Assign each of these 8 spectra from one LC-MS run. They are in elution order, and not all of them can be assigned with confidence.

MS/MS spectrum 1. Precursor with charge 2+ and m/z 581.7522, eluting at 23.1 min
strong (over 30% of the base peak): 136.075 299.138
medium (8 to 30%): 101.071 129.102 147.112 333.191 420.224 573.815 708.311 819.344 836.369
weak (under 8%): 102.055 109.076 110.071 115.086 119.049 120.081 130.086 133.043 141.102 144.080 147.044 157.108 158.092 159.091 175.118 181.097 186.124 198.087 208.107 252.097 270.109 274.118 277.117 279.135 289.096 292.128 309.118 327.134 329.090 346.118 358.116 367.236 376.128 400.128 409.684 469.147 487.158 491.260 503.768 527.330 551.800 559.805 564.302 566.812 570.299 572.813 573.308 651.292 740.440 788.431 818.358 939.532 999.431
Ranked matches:
* YYQGC[Carbamidomethyl]ASWK - secure
Precursor neutral mass: 1161.490 Da; Order taken from the database: none
Annotation: 136.075 = immonium Y, 299.138 = a2, 708.311 = y6, 819.344 = y7-NH3, 129.102 = y1-H2O, 101.071 = immonium Q, 147.112 = y1, 836.369 = y7, 420.224 = y3, 333.191 = y2, 130.086 = y1-NH3, 491.260 = y4, 327.134 = b2, 159.091 = immonium W, 818.358 = y7-H2O, 409.684 = y7-H2O^2+, 292.128 = int. YQ, 999.431 = y8, 651.292 = y5, 133.043 = immonium C(cam), 376.128 = int. GC[Carbamidomethyl]AS, 274.118 = int. SW, 289.096 = int. GC[Carbamidomethyl]A, 346.118 = int. QGC[Carbamidomethyl]

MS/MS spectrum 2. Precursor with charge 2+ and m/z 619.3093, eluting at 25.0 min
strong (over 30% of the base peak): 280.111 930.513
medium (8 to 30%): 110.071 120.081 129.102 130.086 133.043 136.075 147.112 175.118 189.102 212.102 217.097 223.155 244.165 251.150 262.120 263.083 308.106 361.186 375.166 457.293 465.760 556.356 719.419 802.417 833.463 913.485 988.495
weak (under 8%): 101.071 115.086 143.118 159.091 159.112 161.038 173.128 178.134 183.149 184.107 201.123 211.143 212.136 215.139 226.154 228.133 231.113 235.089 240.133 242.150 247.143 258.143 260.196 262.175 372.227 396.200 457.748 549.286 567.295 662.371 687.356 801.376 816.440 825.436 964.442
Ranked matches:
* C[Carbamidomethyl]FPNYVGRPK - secure
Precursor neutral mass: 1236.604 Da; Order taken from the database: C1-F2, V6-R8
Annotation: 280.111 = a2, 930.513 = y8, 120.081 = immonium F, 465.760 = y8^2+, 129.102 = y1-H2O, 212.102 = int. PN, 136.075 = immonium Y, 719.419 = y6, 833.463 = y7, 244.165 = y2, 556.356 = y5, 147.112 = y1, 308.106 = b2, 133.043 = a1, 130.086 = y1-NH3, 913.485 = y8-NH3, 375.166 = int. PNY, 687.356 = int. PNYVGR, 226.154 = y2-H2O, 184.107 = int. PN-CO, 816.440 = y7-NH3

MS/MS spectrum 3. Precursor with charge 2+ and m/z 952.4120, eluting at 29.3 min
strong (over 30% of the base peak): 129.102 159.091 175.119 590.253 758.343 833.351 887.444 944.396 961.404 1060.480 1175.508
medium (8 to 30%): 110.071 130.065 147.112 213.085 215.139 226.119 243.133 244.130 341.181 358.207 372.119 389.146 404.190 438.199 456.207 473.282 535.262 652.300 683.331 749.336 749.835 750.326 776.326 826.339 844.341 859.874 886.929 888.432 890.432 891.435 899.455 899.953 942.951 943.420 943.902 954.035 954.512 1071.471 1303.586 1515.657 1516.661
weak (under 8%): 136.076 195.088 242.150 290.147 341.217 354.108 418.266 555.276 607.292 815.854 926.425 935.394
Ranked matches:
* WSDPDKDVQGWGENDR - secure
Precursor neutral mass: 1902.809 Da; Order taken from the database: W1-S2, P4-D5, G12-E13
Annotation: 758.343 = y13^2+, 833.351 = y7, 175.119 = y1, 590.253 = y5, 944.396 = y8-NH3, 961.404 = y8, 1175.508 = y10, 1060.480 = y9, 159.091 = immonium W, 341.181 = int. PDK, 943.902 = p-NH3^2+, 456.207 = int. DPDK, 943.420 = b8, 213.085 = int. DP, 749.835 = y13-NH3^2+, 404.190 = y3, 683.331 = int. PDKDVQ, 244.130 = int. DK, 652.300 = y11^2+, 749.336 = y13-H2O^2+, 1303.586 = y11, 826.339 = b7-H2O, 844.341 = b7, 1071.471 = b9, 1516.661 = y13 13C, 776.326 = y6, 1515.657 = y13, 389.146 = b3, 815.854 = y14^2+, 290.147 = y2, 555.276 = int. PDKDV

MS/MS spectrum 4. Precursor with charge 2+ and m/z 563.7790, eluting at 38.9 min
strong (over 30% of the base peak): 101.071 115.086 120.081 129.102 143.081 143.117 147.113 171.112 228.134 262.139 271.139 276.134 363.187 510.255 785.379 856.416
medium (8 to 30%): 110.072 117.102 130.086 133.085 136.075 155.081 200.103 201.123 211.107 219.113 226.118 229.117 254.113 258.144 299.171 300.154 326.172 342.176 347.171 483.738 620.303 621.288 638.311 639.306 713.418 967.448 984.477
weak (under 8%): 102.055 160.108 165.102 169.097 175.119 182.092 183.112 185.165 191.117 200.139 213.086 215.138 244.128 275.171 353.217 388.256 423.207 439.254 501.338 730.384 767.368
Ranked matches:
* [Carbamyl]-VQAFQFTDK - secure
Precursor neutral mass: 1125.543 Da; Order taken from the database: none
Annotation: 115.086 = a1, 120.081 = immonium F, 101.071 = immonium Q, 856.416 = y7, 271.139 = b2, 143.081 = b1, 510.255 = y4, 785.379 = y6, 363.187 = y3, 147.113 = y1, 276.134 = int. FQ, 262.139 = y2, 129.102 = y1-H2O, 621.288 = y5-NH3, 347.171 = int. QAF, 483.738 = y8-H2O^2+, 638.311 = y5, 254.113 = b2-NH3, 130.086 = y1-NH3, 342.176 = b3, 967.448 = y8-NH3, 200.103 = int. QA, 219.113 = int. AF, 620.303 = y5-H2O, 984.477 = y8, 191.117 = int. AF-CO, 244.128 = y2-H2O, 767.368 = y6-H2O

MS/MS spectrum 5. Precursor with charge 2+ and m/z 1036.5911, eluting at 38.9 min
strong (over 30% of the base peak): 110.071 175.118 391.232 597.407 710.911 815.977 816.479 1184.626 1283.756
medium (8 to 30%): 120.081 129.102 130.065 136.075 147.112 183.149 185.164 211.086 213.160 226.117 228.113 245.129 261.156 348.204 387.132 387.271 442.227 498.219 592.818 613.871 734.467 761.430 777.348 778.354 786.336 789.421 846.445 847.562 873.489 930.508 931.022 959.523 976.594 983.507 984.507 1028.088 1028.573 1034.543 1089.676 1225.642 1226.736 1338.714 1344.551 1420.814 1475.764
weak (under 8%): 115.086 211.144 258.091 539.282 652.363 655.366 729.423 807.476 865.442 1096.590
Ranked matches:
* VINDPIHGHIELHPLLVR - secure
Precursor neutral mass: 2071.168 Da; Order taken from the database: V1-I2, P14-L15, L16-V17
Annotation: 816.479 = y14^2+ 13C, 815.977 = y14^2+, 597.407 = y5, 1283.756 = y11, 710.911 = y12^2+, 175.118 = y1, 110.071 = immonium H, 734.467 = y6, 976.594 = y8, 1420.814 = y12, 1226.736 = y10, 1089.676 = y9, 185.164 = a2, 442.227 = b4, 1475.764 = b13, 789.421 = b7, 930.508 = y16^2+, 213.160 = b2, 846.445 = b8, 984.507 = b9 13C, 348.204 = int. PIH, 761.430 = a7, 983.507 = b9, 183.149 = int. PI-CO, 1225.642 = b11, 1338.714 = b12, 387.271 = y3, 1028.088 = p-NH3^2+, 613.871 = y10^2+, 873.489 = y15^2+, 211.144 = int. PI, 652.363 = b6, 1096.590 = b10, 807.476 = y14-NH3^2+, 539.282 = b5, 655.366 = int. PIHGHI

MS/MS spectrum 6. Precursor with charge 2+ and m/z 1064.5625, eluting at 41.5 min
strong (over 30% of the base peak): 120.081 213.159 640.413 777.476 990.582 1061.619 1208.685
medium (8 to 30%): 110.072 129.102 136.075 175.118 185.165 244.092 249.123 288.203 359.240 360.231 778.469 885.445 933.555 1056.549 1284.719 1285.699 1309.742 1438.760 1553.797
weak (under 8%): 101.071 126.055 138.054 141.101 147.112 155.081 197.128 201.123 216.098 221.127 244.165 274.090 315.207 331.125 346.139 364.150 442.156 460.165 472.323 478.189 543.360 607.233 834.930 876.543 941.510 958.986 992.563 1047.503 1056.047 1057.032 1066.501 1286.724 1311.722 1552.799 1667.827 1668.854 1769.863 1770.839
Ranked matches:
* IVFTDNETFAGGVHPAIALR - secure
Precursor neutral mass: 2127.110 Da; Order taken from the database: I1-V2, T4-E7
Annotation: 640.413 = y6, 990.582 = y10, 1061.619 = y11, 777.476 = y7, 213.159 = b2, 1208.685 = y12, 120.081 = immonium F, 185.165 = a2, 175.118 = y1, 1309.742 = y13, 359.240 = y3, 110.072 = immonium H, 933.555 = y9, 288.203 = y2, 249.123 = int. FT, 244.092 = int. NE, 360.231 = b3, 885.445 = b17^2+, 1056.549 = p-NH3^2+ 13C, 876.543 = y8, 460.165 = int. TDNE, 364.150 = int. FTD, 472.323 = y4, 346.139 = int. FTD-H2O, 221.127 = int. FT-CO, 478.189 = int. FTDN, 543.360 = y5, 216.098 = int. NE-CO, 1056.047 = p-NH3^2+, 331.125 = int. TDN

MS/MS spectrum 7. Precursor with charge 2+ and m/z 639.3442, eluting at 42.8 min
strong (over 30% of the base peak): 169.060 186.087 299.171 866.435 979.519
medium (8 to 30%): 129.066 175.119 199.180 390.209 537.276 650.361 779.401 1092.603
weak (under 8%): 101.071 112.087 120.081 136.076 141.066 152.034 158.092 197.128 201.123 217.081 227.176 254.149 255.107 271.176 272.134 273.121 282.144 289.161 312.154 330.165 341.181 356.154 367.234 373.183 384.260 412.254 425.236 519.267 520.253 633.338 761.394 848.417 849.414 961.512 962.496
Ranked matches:
* GQLLSELFTNR - favoured
* GQLISELFTNR - outside chance
The sequence fits with Ile and with Leu.
Precursor neutral mass: 1276.674 Da
Annotation (top candidate): 186.087 = b2, 866.435 = y7, 299.171 = b3, 979.519 = y8, 169.060 = b2-NH3, 650.361 = y5, 1092.603 = y9, 537.276 = y4, 779.401 = y6, 390.209 = y3, 175.119 = y1, 199.180 = int. LL-CO, 330.165 = int. LSE, 227.176 = int. LL, 272.134 = y2-NH3, 289.161 = y2, 158.092 = a2, 282.144 = b3-NH3, 373.183 = y3-NH3, 120.081 = immonium F, 849.414 = y7-NH3, 848.417 = y7-H2O, 520.253 = y4-NH3, 101.071 = immonium Q, 962.496 = y8-NH3, 271.176 = a3, 312.154 = int. LSE-H2O, 761.394 = y6-H2O, 519.267 = y4-H2O, 961.512 = y8-H2O, 633.338 = y5-NH3, 384.260 = a4, 217.081 = int. SE, 201.123 = int. LS, 112.087 = immonium R-NH3, 412.254 = b4

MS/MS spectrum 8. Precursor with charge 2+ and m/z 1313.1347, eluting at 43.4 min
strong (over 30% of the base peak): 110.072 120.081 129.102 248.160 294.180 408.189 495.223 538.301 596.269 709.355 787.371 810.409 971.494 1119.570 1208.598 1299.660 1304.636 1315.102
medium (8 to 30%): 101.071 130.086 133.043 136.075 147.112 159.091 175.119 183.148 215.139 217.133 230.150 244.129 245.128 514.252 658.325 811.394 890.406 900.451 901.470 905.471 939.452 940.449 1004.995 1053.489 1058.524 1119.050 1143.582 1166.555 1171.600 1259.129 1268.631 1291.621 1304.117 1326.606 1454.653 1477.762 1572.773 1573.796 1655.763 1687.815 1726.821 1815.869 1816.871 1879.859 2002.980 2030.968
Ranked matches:
* LC[Carbamidomethyl]DRLELASLQC[Carbamidomethyl]LNETLTSC[Carbamidomethyl]TK - secure
Precursor neutral mass: 2624.255 Da; Order taken from the database: L1-D3, R4-L5
Annotation: 495.223 = y4, 596.269 = y5, 1304.636 = p-NH3^2+, 129.102 = y1-H2O, 408.189 = y3, 709.355 = y6, 1299.660 = b11, 971.494 = b8, 787.371 = b6, 810.409 = y7, 248.160 = y2, 147.112 = y1, 1171.600 = b10, 1053.489 = y9, 1119.050 = y19^2+, 900.451 = b7, 1058.524 = b9, 1572.773 = b13, 1304.117 = p-H2O^2+, 101.071 = immonium Q, 1166.555 = y10, 1326.606 = y11, 1816.871 = b15 13C, 230.150 = y2-H2O, 130.086 = y1-NH3, 939.452 = y8, 133.043 = immonium C(cam), 1454.653 = y12, 658.325 = b5, 215.139 = int. TL, 1815.869 = b15

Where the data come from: The sample material stems from Homo sapiens. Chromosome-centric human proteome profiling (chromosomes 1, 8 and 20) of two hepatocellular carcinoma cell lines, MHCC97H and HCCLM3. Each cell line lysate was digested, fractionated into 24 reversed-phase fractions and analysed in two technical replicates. Conditions of this sample: run type: fraction series; strain: MHCC97H; material: cells; health: hepatocellular carcinoma; method: Q Exactive, data-dependent LC-MS/MS. Fragmented using HCD.